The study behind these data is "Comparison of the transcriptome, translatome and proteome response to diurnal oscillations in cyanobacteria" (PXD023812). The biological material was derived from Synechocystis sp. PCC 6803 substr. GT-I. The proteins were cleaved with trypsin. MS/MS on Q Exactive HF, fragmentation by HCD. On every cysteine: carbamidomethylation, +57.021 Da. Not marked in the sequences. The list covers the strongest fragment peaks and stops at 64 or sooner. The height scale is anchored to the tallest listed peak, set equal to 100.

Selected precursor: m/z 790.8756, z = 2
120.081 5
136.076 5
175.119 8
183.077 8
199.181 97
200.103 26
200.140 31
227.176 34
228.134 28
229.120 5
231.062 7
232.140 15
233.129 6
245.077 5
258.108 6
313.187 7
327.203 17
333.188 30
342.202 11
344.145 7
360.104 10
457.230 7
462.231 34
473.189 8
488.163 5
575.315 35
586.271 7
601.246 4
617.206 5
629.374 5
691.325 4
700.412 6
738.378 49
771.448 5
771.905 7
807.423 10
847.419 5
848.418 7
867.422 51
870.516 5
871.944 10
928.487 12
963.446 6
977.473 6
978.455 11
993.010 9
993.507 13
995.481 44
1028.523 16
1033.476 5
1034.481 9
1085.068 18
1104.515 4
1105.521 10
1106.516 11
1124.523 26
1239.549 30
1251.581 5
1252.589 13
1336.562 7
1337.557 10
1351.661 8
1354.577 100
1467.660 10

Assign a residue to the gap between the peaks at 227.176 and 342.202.
The two peaks differ by 115.026; this matches aspartate (D), residue mass 115.027.

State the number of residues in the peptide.
It contains 13 residues.

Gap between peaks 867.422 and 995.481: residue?
The distance between the peaks is 128.059, which fits the residue mass of glutamine (Q), 128.059.

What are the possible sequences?
LLDDEQEYLETGR, probability 99%

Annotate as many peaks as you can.
| m/z | ion |
|---|---|
| 175.12 | y1 +R |
| 232.14 | y2 +G |
| 333.19 | y3 +T |
| 462.23 | y4 +E |
| 575.32 | y5 +L |
| 738.38 | y6 +Y |
| 867.42 | y7 +E |
| 995.48 | y8 +Q |
| 1124.52 | y9 +E |
| 1239.55 | y10 +D |
| 1354.58 | y11 +D |
| 1467.66 | y12 +L |
| 227.18 | b2 +LL |
| 342.20 | b3 +D |
| 457.23 | b4 +D |
| 586.27 | b5 +E |
| 977.47 | y8-H2O |
| 978.46 | y8-NH3 |
| 1106.52 | y9-H2O |
| 1336.56 | y11-H2O |
| 1337.56 | y11-NH3 |
| 199.18 | a2 |
| 229.12 | int. LD |
| 231.06 | int. DD |
| 245.08 | int. DE |
| 258.11 | int. EQ |
| 344.15 | int. LDD |
| 360.10 | int. DDE |
| 473.19 | int. LDDE |
| 488.16 | int. DDEQ |
| 136.08 | immonium Y |

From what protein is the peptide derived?
Heat shock protein (htpG, P74702), residues 175 to 187.